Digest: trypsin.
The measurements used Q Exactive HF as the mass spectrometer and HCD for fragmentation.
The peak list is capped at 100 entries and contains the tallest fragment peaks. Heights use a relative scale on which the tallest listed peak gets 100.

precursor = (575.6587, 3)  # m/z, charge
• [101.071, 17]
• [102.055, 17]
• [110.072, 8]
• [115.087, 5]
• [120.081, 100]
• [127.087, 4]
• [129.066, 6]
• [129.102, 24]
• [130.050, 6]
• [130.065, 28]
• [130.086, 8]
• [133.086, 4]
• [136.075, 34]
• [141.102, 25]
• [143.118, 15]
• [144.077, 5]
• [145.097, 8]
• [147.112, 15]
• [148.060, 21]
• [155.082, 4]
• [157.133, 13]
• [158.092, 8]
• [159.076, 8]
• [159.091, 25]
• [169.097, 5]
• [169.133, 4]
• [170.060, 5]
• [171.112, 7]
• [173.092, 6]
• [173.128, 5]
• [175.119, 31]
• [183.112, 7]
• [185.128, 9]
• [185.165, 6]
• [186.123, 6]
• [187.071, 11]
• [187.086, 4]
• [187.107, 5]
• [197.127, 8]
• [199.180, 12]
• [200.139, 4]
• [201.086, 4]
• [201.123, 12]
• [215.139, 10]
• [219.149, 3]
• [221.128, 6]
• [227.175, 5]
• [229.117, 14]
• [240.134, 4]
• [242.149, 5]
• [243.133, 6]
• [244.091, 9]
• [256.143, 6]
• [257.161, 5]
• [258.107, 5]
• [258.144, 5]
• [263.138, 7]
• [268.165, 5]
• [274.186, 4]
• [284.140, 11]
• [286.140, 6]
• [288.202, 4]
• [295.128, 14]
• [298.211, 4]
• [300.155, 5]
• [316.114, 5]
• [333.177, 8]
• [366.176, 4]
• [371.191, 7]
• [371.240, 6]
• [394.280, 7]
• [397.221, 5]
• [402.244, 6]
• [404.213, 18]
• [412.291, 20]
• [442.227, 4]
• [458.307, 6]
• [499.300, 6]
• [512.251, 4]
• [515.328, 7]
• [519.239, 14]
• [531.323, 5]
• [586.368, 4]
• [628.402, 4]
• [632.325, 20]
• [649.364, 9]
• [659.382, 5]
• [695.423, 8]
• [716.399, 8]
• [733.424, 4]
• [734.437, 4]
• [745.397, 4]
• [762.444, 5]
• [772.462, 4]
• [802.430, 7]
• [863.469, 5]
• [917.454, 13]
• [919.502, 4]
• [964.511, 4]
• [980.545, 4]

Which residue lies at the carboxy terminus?
Lysine [K].

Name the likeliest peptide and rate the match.
[Carbamidomethyl]-KLLPWLDGLLDAGEK, good / K[Carbamidomethyl]LLPWLDGLLDAGEK, speculative

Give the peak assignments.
[(147.11, "y1"), (333.18, "y3"), (404.21, "y4"), (519.24, "y5"), (632.33, "y6"), (802.43, "y8"), (917.45, "y9"), (186.12, "b1"), (412.29, "b3"), (695.42, "b5"), (980.55, "b8"), (129.10, "y1-H2O"), (130.09, "y1-NH3"), (258.14, "y2-H2O"), (141.10, "b2-H2O++"), (394.28, "b3-H2O"), (716.40, "b13-H2O++"), (244.09, "int(DAG)"), (258.11, "int(AGE)"), (286.14, "int(LDG)"), (300.16, "int(LDA)"), (397.22, "int(LPW)"), (512.25, "int(PWLD)"), (102.06, "Imm-E"), (159.09, "Imm-W")]

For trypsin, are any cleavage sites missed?
1 in total, after K1.